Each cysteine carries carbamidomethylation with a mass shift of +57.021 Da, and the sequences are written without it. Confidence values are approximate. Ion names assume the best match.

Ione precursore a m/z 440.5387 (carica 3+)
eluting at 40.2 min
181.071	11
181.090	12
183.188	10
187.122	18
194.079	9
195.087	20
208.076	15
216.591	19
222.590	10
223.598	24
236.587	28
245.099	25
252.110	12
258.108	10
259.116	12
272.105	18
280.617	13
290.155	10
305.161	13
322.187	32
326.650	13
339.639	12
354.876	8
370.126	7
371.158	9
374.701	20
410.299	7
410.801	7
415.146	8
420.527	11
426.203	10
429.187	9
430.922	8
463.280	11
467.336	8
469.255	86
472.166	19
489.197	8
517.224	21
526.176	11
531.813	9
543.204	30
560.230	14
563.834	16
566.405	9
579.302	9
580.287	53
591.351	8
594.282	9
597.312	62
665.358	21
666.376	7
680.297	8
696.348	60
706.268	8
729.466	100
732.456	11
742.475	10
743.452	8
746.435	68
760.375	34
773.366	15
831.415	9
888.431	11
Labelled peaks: {"y(3)": 469.255, "y(4)": 597.312, "y(4)-17": 580.287, "y(5)": 760.375, "y(2)": 322.187, "b(5)-17": 543.204, "b(4)-17^2": 236.587, "b(4)^2": 245.099, "internal HG": 195.087, "b(3)^2": 216.591, "b(4)-17": 472.166, "b(5)-17^2": 272.105, "b(3)-17^2": 208.076, "b(5)": 560.230, "y(2)-17": 305.161, "b(5)^2": 280.617, "internal NH": 252.110, "y(7)": 888.431, "b(1)": 181.071, "y(6)": 831.415, "internal HGAY": 429.187, "y(4)-18": 579.302, "b(3)-17": 415.146, "b(6)-17": 706.268, "b(4)": 489.197}
Call: [+43.0058]-HNHGAYQFFR [0.99]
Modifications: carbamylation on the N-terminus | Molecular formula: C60H78N20O15 | Theoretical neutral mass: 1318.5956 Da | Mass error: -1.0 ppm | Explained intensity: 47% | Bond coverage: 7 of 9 | Source protein: N-alpha-acetyltransferase 40 (NAA40, Q86UY6) | Position in protein: 178-187 | Order taken from the database: N2-H3, F9-R10

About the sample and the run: Sample: Homo sapiens. The proteins were cleaved with trypsin. The data were collected using HCD fragmentation.